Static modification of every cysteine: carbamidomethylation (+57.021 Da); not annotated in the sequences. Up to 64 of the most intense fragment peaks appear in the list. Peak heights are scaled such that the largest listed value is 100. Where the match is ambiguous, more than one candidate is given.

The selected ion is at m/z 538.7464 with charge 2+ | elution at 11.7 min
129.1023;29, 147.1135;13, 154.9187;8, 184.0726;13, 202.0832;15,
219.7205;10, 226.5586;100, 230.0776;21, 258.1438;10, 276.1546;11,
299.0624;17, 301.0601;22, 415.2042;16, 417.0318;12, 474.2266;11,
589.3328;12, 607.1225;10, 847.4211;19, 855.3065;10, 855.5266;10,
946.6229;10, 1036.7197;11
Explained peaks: y1+ +K 147.1135, y2+ +E 276.1546, y5+ +NAK 589.3328, y7+ +EE 847.4211, b2+ +ND 230.0776, y1-H2O+ 129.1023, y2-H2O+ 258.1438, y7-H2O++ 415.2042, a2+ 202.0832
Interpretation: NDEENAKEK, probability 0.99
PTMs: none
Chemical formula: C42H69N13O20
Calculated monoisotopic mass: 1075.4782 Da
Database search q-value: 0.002
Observed mass: 1075.478 Da
Order taken from the database: N1-D2, N5-K7

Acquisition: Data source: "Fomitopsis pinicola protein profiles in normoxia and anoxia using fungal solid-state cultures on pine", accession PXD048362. Sample from Fomitopsis pinicola. The protein sample was treated with trypsin for digestion. MS instrument: Orbitrap Exploris 480.